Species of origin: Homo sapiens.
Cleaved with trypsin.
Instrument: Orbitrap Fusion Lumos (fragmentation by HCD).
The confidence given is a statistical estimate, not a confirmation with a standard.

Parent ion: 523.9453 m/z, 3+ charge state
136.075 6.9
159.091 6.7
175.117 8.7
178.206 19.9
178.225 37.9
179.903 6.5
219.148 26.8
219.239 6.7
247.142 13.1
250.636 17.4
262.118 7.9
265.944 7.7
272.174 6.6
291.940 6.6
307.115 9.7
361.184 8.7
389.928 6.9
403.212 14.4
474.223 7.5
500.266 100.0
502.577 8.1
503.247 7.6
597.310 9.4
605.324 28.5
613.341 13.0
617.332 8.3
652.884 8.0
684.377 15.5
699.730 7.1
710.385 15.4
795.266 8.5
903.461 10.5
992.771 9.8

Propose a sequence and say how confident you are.
VFNPEGK[+114.0429]ALPPMR, probability 99%

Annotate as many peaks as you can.
y1 +R (175.117) | y3 +PM (403.212) | y4 +P (500.266) | y4 2+ (250.636) | y5 +L (613.341) | y6 +A (684.377) | y10 2+ (605.324) | b2 +VF (247.142) | b3 +N (361.184) | a2 (219.148) | internal FN (262.118)

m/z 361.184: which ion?
The peak at m/z 361.184 belongs to b3, i.e. the first 3 residues (VFN), charge 1+.

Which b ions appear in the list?
b2 and b3.

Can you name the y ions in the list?
y1, y3, y4, y5, y6 and y10.

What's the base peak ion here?
Ion: y4. m/z: 500.266. Corresponds to the last 4 residues (PPMR), charge 1+.